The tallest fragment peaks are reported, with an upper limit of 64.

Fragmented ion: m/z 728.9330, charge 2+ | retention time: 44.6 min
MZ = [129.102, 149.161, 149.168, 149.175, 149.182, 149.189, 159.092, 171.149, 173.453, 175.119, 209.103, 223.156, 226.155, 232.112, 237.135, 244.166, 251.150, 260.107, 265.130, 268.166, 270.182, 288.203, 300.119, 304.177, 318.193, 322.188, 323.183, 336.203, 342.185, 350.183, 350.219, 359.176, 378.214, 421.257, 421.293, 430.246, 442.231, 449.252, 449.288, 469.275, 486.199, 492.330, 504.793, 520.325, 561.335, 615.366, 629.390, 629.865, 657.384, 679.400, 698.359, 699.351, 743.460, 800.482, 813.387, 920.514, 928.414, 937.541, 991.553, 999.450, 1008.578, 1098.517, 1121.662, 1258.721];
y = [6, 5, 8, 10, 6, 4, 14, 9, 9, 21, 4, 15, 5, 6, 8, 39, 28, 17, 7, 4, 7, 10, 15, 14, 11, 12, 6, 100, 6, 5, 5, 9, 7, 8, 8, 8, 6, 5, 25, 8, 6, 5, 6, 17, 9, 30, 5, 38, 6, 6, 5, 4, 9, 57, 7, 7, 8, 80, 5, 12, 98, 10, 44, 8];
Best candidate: VVHLAHGKPMIVR
Confidence: confident
Modified residues: none | Elemental formula: C66H113N21O14S | Calculated monoisotopic mass: 1455.8497 Da | Precursor error: +1.2 ppm | Share of listed intensity explained: 72% | Source protein: Bifunctional protein GlmU (glmU, Q8RHM3) | Species: Fusobacterium nucleatum | Precursor neutral mass: 1455.851 Da | Order taken from the database: P9-V12
Interpreted peaks:
* 171.149 = a_2+
* 175.119 = y_1+
* 209.103 = AH internal
* 223.156 = HL-CO internal
* 226.155 = KP internal
* 237.135 = VH internal
* 251.150 = HL internal
* 318.193 = b_3-H2O+
* 322.188 = HLA internal
* 323.183 = HGK internal
* 336.203 = b_3+
* 342.185 = PMI internal
* 350.219 = VHL internal
* 421.257 = VHLA internal
* 421.293 = a_4+
* 449.288 = b_4+
* 469.275 = y_8++
* 492.330 = a_5+
* 504.793 = y_9++
* 520.325 = b_5+
* 561.335 = y_10++
* 615.366 = y_5+
* 629.390 = a_6+
* 629.865 = y_11++
* 657.384 = b_6+
* 679.400 = y_12++
* 743.460 = y_6+
* 800.482 = y_7+
* 920.514 = y_8-NH3+
* 937.541 = y_8+
* 991.553 = y_9-NH3+
* 1008.578 = y_9+
* 1121.662 = y_10+
* 1258.721 = y_11+

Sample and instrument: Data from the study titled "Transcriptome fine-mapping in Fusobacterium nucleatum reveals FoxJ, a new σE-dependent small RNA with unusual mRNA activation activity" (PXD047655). Sampled organism(s): Fusobacterium nucleatum subsp. nucleatum ATCC 23726. Sample conditions: strain: ATCC 23726; material: cells; genome: NZ_CP028109.1. Cleavage enzyme: trypsin. Run on Orbitrap Fusion, fragmented with HCD.